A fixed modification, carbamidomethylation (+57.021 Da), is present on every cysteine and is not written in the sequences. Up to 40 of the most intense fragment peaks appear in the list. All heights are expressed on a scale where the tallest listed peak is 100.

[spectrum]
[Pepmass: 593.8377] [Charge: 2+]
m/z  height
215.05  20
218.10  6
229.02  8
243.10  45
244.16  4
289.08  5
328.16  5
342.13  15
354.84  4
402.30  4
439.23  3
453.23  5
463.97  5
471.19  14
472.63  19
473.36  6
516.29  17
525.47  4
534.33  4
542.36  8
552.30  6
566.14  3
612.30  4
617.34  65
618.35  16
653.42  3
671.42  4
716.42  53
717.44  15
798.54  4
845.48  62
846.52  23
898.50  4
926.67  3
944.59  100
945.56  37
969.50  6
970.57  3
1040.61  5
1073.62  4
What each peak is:
  218.10 y2 +AK
  289.08 y3 +A
  402.30 y4 +L
  516.29 y5 +N
  617.34 y6 +T
  716.42 y7 +V
  845.48 y8 +E
  944.59 y9 +V
  472.63 y9++
  1073.62 y10 +E
  243.10 b2 +LE
  342.13 b3 +V
  471.19 b4 +E
  671.42 b6 +VT
  898.50 b8 +NL
  969.50 b9 +A
  1040.61 b10 +A
  453.23 b4-H2O
  552.30 b5-H2O
  653.42 b6-H2O
  215.05 a2
  542.36 a5
  618.35 y6 isotope
  717.44 y7 isotope
  846.52 y8 isotope
  945.56 y9 isotope
  970.57 b9 isotope
Best match: LEVEVTNLAAK
P(correct): 99%
PTMs: none
Monoisotopic mass: 1185.6605 Da
Error: +0.3 ppm
Explained intensity: 91%
Bonds covered: 10 of 10
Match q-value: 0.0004
Observed mass: 1185.661 Da

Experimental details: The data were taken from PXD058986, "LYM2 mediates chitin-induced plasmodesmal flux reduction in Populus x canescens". The sample analysed here came from Populus tremula x Populus alba. Experimental condition: strain: INRA 717-1B4; material: leaf; extract: chitin bead affinity pull-down, SDS-PAGE gel slice in-gel tryptic digest. Protein cleavage by trypsin. Measurements were performed with LTQ Orbitrap Velos as the instrument. MS2 resolution: low (0.5 m/z tolerance).